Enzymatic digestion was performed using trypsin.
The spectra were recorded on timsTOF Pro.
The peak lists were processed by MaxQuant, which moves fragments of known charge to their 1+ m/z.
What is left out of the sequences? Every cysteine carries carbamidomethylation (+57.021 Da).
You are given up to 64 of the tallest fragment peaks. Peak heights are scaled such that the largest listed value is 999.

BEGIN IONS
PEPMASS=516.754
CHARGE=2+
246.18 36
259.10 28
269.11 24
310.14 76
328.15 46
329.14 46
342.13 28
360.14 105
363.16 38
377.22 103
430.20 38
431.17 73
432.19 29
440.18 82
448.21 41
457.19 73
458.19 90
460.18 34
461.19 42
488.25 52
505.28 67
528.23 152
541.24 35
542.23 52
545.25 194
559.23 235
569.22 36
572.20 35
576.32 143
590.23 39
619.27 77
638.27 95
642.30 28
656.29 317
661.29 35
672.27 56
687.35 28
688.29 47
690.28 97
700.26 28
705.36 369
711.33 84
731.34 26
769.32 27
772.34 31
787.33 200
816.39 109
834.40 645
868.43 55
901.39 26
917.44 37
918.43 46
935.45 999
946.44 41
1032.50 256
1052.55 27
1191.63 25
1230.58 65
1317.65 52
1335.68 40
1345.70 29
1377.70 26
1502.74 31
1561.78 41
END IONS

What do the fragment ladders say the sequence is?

Precursor m/z 516.754 at 2+ works out to 1031.493 Da neutral mass.

y ions: C-terminus first, starting mass water plus a proton (19.018):
y2 246.18: +227.16 = a gap that fits K + V (order open)
y3 377.22: +131.04 = M
y4 505.28: +128.06 = Q
y5 576.32: +71.04 = A
y6 705.36: +129.04 = E
y7 834.40: +129.04 = E
y8 935.45: +101.05 = T
From the final y ion to the whole peptide (MH+): 97.05 = P

b series, read from the N-terminus, beginning at a proton (1.007):
b 328.15: +327.14 = a gap of unknown composition
b 457.19: +129.04 = E
b 528.23: +71.04 = A
b 656.29: +128.06 = Q
b 787.33: +131.04 = M
Final b -> MH+ less water: 227.16 = a gap that fits K + V (order open)

The steps fix PTEEAQM(227.16 Da), where a mass stands for residues that they leave open.

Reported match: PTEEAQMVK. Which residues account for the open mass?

227.16 = VK (calculated 227.163)
The peptide's calculated mass is 1031.496 Da.

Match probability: 0.99
Peak assignments: 246.18 y2 +VK, 377.22 y3 +M, 505.28 y4 +Q, 576.32 y5 +A, 705.36 y6 +E, 834.40 y7 +E, 935.45 y8 +T, 328.15 b3 +PTE, 457.19 b4 +E, 528.23 b5 +A, 656.29 b6 +Q, 787.33 b7 +M, 488.25 y4-NH3, 687.35 y6-H2O, 816.39 y7-H2O, 917.44 y8-H2O, 918.43 y8-NH3, 310.14 b3-H2O, 638.27 b6-H2O, 769.32 b7-H2O, 1032.50 precursor, 329.14 int. EAQ, 342.13 int. TEE-H2O, 360.14 int. TEE, 431.17 int. TEEA, 458.19 int. EEAQ, 460.18 int. EAQM